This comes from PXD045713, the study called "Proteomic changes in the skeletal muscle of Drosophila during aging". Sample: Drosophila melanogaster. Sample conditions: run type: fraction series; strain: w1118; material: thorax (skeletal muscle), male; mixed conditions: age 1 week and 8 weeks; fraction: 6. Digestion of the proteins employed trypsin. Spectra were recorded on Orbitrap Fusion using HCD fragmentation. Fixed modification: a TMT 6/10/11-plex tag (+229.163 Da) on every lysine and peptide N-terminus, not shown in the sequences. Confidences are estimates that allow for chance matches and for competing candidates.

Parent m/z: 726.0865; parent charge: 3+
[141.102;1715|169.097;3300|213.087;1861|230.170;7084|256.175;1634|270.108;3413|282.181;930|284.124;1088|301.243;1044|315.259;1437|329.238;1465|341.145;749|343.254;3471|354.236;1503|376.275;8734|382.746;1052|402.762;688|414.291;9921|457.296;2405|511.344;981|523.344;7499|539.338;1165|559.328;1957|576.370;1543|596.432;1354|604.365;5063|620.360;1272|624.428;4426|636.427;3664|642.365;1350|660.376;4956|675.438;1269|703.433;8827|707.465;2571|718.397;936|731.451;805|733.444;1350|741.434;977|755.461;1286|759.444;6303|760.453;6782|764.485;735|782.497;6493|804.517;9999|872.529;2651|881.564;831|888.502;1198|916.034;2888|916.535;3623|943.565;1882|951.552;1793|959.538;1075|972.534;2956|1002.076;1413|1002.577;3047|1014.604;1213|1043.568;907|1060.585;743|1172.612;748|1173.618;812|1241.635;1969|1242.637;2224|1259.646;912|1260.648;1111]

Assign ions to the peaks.
- 376.275: y1 +K
- 523.344: y2 +F
- 636.427: y3 +I
- 707.465: y4 +A
- 354.236: y4²⁺
- 804.517: y5 +P
- 402.762: y5²⁺
- 660.376: y10²⁺
- 343.254: b1 +I
- 457.296: b2 +N
- 604.365: b3 +F
- 703.433: b4 +V
- 760.453: b5 +G
- 972.534: b7 +PD
- 1043.568: b8 +A
- 1172.612: b9 +E
- 1259.646: b10 +S
- 1241.635: b10-H2O
- 315.259: a1
- 576.370: a3
- 675.438: a4
- 141.102: int(PA-CO)
- 169.097: int(PA)
- 213.087: int(PD)
- 270.108: int(GPD)
- 282.181: int(LPA)
- 284.124: int(PDA)
- 341.145: int(GPDA)
- 230.170: tag ion
- 1173.618: b9+i
- 1242.637: b10-H2O+i
- 1260.648: b10+i

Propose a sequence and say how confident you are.
INFVGPDAESLPAIFK, 99%